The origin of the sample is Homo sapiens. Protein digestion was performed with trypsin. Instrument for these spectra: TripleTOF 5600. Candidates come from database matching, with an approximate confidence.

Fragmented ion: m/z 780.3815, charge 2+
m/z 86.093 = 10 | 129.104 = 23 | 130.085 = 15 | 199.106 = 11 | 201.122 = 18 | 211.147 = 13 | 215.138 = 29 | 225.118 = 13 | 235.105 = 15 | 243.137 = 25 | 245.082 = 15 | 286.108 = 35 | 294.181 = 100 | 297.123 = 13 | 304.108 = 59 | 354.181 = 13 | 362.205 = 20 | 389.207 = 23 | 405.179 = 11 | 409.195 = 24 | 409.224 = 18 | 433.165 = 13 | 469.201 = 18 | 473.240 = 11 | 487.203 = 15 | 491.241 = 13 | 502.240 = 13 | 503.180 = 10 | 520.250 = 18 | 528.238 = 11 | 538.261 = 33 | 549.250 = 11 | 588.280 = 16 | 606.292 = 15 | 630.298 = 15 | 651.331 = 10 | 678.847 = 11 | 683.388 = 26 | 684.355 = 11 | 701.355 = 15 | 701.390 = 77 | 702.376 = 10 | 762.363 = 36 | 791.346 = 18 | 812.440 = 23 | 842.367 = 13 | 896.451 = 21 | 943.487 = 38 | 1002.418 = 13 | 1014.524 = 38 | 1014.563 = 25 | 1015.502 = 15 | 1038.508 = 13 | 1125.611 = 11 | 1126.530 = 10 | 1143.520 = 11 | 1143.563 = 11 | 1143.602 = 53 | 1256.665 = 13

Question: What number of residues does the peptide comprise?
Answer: Residues: 14.

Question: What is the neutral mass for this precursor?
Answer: 1558.748 Da, i.e. (m/z − 1.00728) × 2.

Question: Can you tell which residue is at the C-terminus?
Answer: K, lysine.

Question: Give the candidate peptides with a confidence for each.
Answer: TSDIEANQPLETNK 0.99

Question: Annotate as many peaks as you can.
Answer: 362.205 y3, 491.241 y4, 701.390 y6, 943.487 y8, 1014.524 y9, 1143.563 y10, 1256.665 y11, 304.108 b3, 129.104 y1-H2O, 130.085 y1-NH3, 473.240 y4-H2O, 684.355 y6-NH3, 1126.530 y10-NH3, 286.108 b3-H2O, 528.238 b5-H2O, 842.367 b8-NH3, 86.093 Imm-L/I

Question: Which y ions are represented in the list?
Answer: y3, y4, y6, y8, y9, y10 and y11.